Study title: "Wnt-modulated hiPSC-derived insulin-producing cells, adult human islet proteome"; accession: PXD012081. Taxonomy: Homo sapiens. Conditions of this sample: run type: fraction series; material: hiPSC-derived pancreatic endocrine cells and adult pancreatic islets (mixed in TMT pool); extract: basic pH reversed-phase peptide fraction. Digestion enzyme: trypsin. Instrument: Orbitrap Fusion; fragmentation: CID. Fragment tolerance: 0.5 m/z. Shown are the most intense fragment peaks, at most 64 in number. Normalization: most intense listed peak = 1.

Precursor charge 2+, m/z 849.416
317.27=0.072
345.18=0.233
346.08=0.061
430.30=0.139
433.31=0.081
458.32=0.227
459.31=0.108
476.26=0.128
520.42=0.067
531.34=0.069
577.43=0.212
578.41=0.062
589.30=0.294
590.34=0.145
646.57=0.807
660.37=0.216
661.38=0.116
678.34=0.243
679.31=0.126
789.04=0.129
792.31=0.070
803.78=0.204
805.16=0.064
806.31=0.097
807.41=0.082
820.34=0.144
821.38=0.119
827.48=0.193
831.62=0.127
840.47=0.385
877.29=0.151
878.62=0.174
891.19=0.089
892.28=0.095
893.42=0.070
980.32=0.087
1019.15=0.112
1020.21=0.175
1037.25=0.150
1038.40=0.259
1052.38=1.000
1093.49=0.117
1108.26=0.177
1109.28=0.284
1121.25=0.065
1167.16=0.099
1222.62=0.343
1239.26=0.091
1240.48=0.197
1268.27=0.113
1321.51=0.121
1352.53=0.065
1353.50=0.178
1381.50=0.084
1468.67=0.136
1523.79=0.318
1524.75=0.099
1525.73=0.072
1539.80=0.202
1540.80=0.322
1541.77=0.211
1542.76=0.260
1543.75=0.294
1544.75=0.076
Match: [+229.1629]-SLTDSC[+57.0215]SLEVSDR
Posterior probability: 0.98
Molecular formula: C65[13C]4H117N18[15N]O28S; Monoisotopic mass: 1696.8141 Da; Share of listed intensity explained: 35%; Protein: FRAS1-related extracellular matrix protein 2 (FREM2, Q5SZK8); Taxon: Homo sapiens; Order taken from the database: S5-S7, S11-D12
Marked peaks:
317.27=0.072 "b1"
345.18=0.233 "unknown"
346.08=0.061 "unknown"
430.30=0.139 "b2"
433.31=0.081 "unknown"
458.32=0.227 "y4-H2O"
459.31=0.108 "unknown"
476.26=0.128 "y4"
520.42=0.067 "unknown"
531.34=0.069 "b3"
577.43=0.212 "unknown"
578.41=0.062 "unknown"
589.30=0.294 "unknown"
590.34=0.145 "unknown"
646.57=0.807 "b4"
660.37=0.216 "unknown"
661.38=0.116 "unknown"
678.34=0.243 "unknown"
679.31=0.126 "unknown"
789.04=0.129 "unknown"
792.31=0.070 "unknown"
803.78=0.204 "unknown"
805.16=0.064 "unknown"
806.31=0.097 "unknown"
807.41=0.082 "unknown"
820.34=0.144 "unknown"
821.38=0.119 "unknown"
827.48=0.193 "unknown"
831.62=0.127 "unknown"
840.47=0.385 "prec-H2O^2"
877.29=0.151 "unknown"
878.62=0.174 "unknown"
891.19=0.089 "unknown"
892.28=0.095 "unknown"
893.42=0.070 "unknown"
980.32=0.087 "b7"
1019.15=0.112 "unknown"
1020.21=0.175 "unknown"
1037.25=0.150 "unknown"
1038.40=0.259 "unknown"
1052.38=1.000 "y9"
1093.49=0.117 "b8"
1108.26=0.177 "unknown"
1109.28=0.284 "unknown"
1121.25=0.065 "unknown"
1167.16=0.099 "unknown"
1222.62=0.343 "b9"
1239.26=0.091 "unknown"
1240.48=0.197 "unknown"
1268.27=0.113 "unknown"
1321.51=0.121 "b10"
1352.53=0.065 "unknown"
1353.50=0.178 "unknown"
1381.50=0.084 "y12"
1468.67=0.136 "unknown"
1523.79=0.318 "b12"
1524.75=0.099 "b12+i"
1525.73=0.072 "unknown"
1539.80=0.202 "unknown"
1540.80=0.322 "unknown"
1541.77=0.211 "unknown"
1542.76=0.260 "unknown"
1543.75=0.294 "unknown"
1544.75=0.076 "unknown"